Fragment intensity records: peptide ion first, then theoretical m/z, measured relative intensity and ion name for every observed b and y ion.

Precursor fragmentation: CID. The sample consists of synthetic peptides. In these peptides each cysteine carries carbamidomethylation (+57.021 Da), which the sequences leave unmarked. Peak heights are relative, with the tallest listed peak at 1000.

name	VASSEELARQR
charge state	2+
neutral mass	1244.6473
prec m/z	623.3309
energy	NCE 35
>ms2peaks
peak 1071.543 I=539 b10
peak 943.484 I=539 b9
peak 901.485 I=154 y7
peak 787.383 I=115 b8
peak 772.442 I=192 y6
peak 716.346 I=115 b7
peak 643.400 I=346 y5
peak 573.797 I=654 y10^2
peak 538.278 I=1000 y9^2
peak 536.275 I=192 b10^2
peak 530.316 I=692 y4
peak 494.762 I=423 y8^2
peak 474.219 I=154 b5
peak 472.246 I=77 b9^2
peak 459.279 I=231 y3
peak 451.246 I=269 y7^2
peak 386.725 I=961 y6^2
peak 322.204 I=385 y5^2
peak 303.178 I=461 y2

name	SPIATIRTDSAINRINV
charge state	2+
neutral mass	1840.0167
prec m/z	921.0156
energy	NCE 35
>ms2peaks
peak 1340.717 I=40 b13
peak 1226.674 I=90 b12
peak 1113.590 I=60 b11
peak 1102.585 I=110 y10
peak 1042.553 I=30 b10
peak 1001.537 I=50 y9
peak 955.521 I=960 b9
peak 886.510 I=1000 y8
peak 877.500 I=20 y16^2
peak 862.476 I=610 b16^2
peak 840.494 I=40 b8
peak 828.973 I=20 y15^2
peak 805.455 I=50 b15^2
peak 799.478 I=50 y7
peak 772.431 I=30 y14^2
peak 748.913 I=200 b14^2
peak 739.446 I=70 b7
peak 736.913 I=20 y13^2
peak 728.441 I=30 y6
peak 686.389 I=20 y12^2
peak 615.357 I=30 y5
peak 501.314 I=20 y4
peak 470.261 I=10 b5
peak 369.213 I=20 b4
peak 298.176 I=10 b3

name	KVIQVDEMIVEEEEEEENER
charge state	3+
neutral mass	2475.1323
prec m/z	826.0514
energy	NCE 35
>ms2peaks
peak 1155.644 I=500 b10
peak 1151.518 I=750 b19^2
peak 1086.996 I=750 b18^2
peak 1063.417 I=250 y8
peak 1056.576 I=250 b9
peak 1029.975 I=1000 b17^2
peak 965.453 I=750 b16^2
peak 943.492 I=500 b8
peak 934.375 I=250 y7
peak 900.932 I=500 b15^2
peak 812.451 I=500 b7
peak 771.890 I=750 b13^2
peak 707.368 I=250 b12^2
peak 676.290 I=500 y5
peak 547.247 I=500 y4
peak 528.792 I=500 b9^2
peak 418.204 I=250 y3

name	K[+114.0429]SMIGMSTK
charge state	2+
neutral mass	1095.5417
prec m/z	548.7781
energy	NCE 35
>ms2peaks
peak 950.443 I=100 b8
peak 854.411 I=320 y8
peak 849.396 I=90 b7
peak 767.379 I=820 y7
peak 762.364 I=240 b6
peak 636.339 I=490 y6
peak 631.323 I=70 b5
peak 574.302 I=380 b4
peak 523.254 I=1000 y5
peak 466.233 I=130 y4
peak 461.218 I=270 b3
peak 427.709 I=20 y8^2
peak 425.202 I=30 b7^2
peak 384.193 I=10 y7^2
peak 381.685 I=10 b6^2
peak 335.193 I=300 y3
peak 330.177 I=180 b2
peak 316.165 I=10 b5^2
peak 262.131 I=10 y5^2
peak 248.160 I=70 y2

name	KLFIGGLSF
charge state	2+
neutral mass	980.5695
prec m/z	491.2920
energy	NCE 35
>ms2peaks
peak 816.498 I=1000 b8
peak 740.398 I=160 y7
peak 729.466 I=960 b7
peak 616.382 I=70 b6
peak 593.329 I=350 y6
peak 559.360 I=110 b5
peak 502.339 I=640 b4
peak 480.245 I=540 y5
peak 423.224 I=60 y4
peak 408.753 I=300 b8^2
peak 389.255 I=290 b3
peak 366.202 I=30 y3
peak 365.237 I=20 b7^2
peak 253.118 I=720 y2
peak 242.186 I=80 b2
peak 166.086 I=510 y1

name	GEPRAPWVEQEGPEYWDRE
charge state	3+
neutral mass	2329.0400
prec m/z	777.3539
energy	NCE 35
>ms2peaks
peak 1437.592 I=50 y11
peak 1336.628 I=190 b12
peak 1308.549 I=70 y10
peak 1279.607 I=160 b11
peak 1180.491 I=240 y9
peak 1150.564 I=120 b10
peak 1092.001 I=190 b18^2
peak 1072.495 I=340 y17^2
peak 1051.448 I=1000 y8
peak 1023.969 I=150 y16^2
peak 1022.505 I=230 b9
peak 1013.950 I=240 b17^2
peak 994.427 I=590 y7
peak 956.437 I=450 b16^2
peak 945.918 I=30 y15^2
peak 910.400 I=160 y14^2
peak 897.374 I=90 y6
peak 893.463 I=370 b8
peak 863.397 I=650 b15^2
peak 861.873 I=30 y13^2
peak 794.394 I=150 b7
peak 768.331 I=200 y5
peak 719.299 I=180 y11^2
peak 717.344 I=70 b13^2
peak 668.818 I=450 b12^2
peak 654.778 I=290 y10^2
peak 640.307 I=620 b11^2
peak 608.315 I=80 b6
peak 605.268 I=590 y4
peak 590.749 I=70 y9^2
peak 575.786 I=230 b10^2
peak 526.228 I=220 y8^2
peak 511.262 I=200 b5
peak 497.717 I=520 y7^2
peak 447.235 I=90 b8^2
peak 440.225 I=60 b4
peak 419.188 I=250 y3
peak 397.701 I=10 b7^2
peak 384.669 I=10 y5^2
peak 304.162 I=100 y2
peak 284.124 I=30 b3

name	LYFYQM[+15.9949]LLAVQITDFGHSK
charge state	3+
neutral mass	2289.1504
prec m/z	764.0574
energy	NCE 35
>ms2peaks
peak 1258.654 I=10 b10
peak 1159.586 I=30 b9
peak 1088.548 I=50 b8
peak 1032.511 I=30 y9
peak 1007.509 I=1000 y17^2
peak 975.464 I=50 b7
peak 933.975 I=330 y16^2
peak 904.452 I=40 y8
peak 852.443 I=120 y15^2
peak 791.368 I=60 y7
peak 788.414 I=60 y14^2
peak 715.345 I=40 b5
peak 714.896 I=10 y13^2
peak 690.321 I=30 y6
peak 658.354 I=30 y12^2
peak 601.812 I=20 y11^2
peak 587.286 I=20 b4
peak 575.294 I=40 y5
peak 566.293 I=10 y10^2
peak 424.223 I=40 b3
peak 277.155 I=60 b2

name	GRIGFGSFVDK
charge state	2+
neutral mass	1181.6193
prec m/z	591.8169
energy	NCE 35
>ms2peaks
peak 1036.521 I=950 b10
peak 969.504 I=120 y9
peak 921.494 I=1000 b9
peak 856.420 I=140 y8
peak 822.426 I=480 b8
peak 799.398 I=50 y7
peak 675.357 I=210 b7
peak 652.330 I=100 y6
peak 563.306 I=50 y10^2
peak 531.304 I=120 b5
peak 518.764 I=20 b10^2
peak 508.277 I=70 y4
peak 485.256 I=20 y9^2
peak 461.251 I=20 b9^2
peak 411.716 I=40 b8^2
peak 384.235 I=40 b4
peak 361.208 I=150 y3
peak 327.214 I=30 b3
peak 262.140 I=420 y2
peak 214.130 I=70 b2

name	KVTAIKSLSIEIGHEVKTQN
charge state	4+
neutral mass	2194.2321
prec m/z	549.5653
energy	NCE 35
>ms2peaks
peak 912.453 I=20 y8
peak 898.499 I=20 y16^2
peak 855.432 I=20 y7
peak 853.496 I=30 b16^2
peak 841.957 I=60 y15^2
peak 803.962 I=20 b15^2
peak 777.910 I=270 y14^2
peak 739.440 I=40 b14^2
peak 734.394 I=100 y13^2
peak 728.466 I=10 b7
peak 718.373 I=90 y6
peak 689.720 I=1000 y19^3
peak 688.400 I=130 b19^3
peak 677.852 I=210 y12^2
peak 670.911 I=40 b13^2
peak 645.714 I=40 b18^3
peak 642.400 I=50 b12^2
peak 641.434 I=110 b6
peak 634.336 I=100 y11^2
peak 623.014 I=40 y17^3
peak 612.031 I=30 b17^3
peak 599.335 I=40 y16^3
peak 589.330 I=80 y5
peak 585.858 I=20 b11^2
peak 577.794 I=40 y10^2
peak 569.333 I=50 b16^3
peak 561.641 I=20 y15^3
peak 536.310 I=120 b15^3
peak 521.337 I=60 b10^2
peak 518.942 I=20 y14^3
peak 513.340 I=380 b5
peak 493.296 I=130 b14^3
peak 490.262 I=50 y4
peak 464.795 I=20 b9^2
peak 456.730 I=60 y8^2
peak 452.237 I=10 y12^3
peak 447.610 I=10 b13^3
peak 428.220 I=90 y7^2
peak 421.279 I=20 b8^2
peak 400.255 I=20 b4
peak 385.532 I=10 y10^3
peak 362.167 I=10 y3
peak 347.894 I=30 b10^3
peak 329.218 I=20 b3
peak 243.494 I=10 b7^3
peak 228.171 I=10 b2

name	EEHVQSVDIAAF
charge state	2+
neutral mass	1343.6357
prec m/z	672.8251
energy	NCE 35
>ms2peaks
peak 1179.564 I=90 b11
peak 1108.527 I=270 b10
peak 1037.490 I=190 b9
peak 924.406 I=50 b8
peak 850.430 I=30 y8
peak 809.379 I=90 b7
peak 722.372 I=30 y7
peak 635.340 I=90 y6
peak 623.278 I=120 b5
peak 608.304 I=60 y11^2
peak 590.286 I=1000 b11^2
peak 554.767 I=440 b10^2
peak 536.271 I=100 y5
peak 519.249 I=80 b9^2
peak 495.220 I=20 b4
peak 421.245 I=20 y4
peak 405.193 I=30 b7^2
peak 308.160 I=30 y3
peak 237.123 I=80 y2

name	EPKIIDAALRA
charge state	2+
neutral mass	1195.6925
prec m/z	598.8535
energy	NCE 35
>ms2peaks
peak 970.604 I=190 y9
peak 951.551 I=40 b9
peak 842.509 I=600 y8
peak 838.467 I=40 b8
peak 767.430 I=50 b7
peak 729.425 I=1000 y7
peak 696.393 I=280 b6
peak 616.341 I=400 y6
peak 581.366 I=310 b5
peak 554.330 I=450 b10^2
peak 534.332 I=10 y10^2
peak 501.314 I=500 y5
peak 485.806 I=560 y9^2
peak 476.279 I=10 b9^2
peak 468.282 I=450 b4
peak 430.277 I=90 y4
peak 359.240 I=50 y3
peak 355.198 I=180 b3
peak 246.156 I=20 y2
peak 227.103 I=110 b2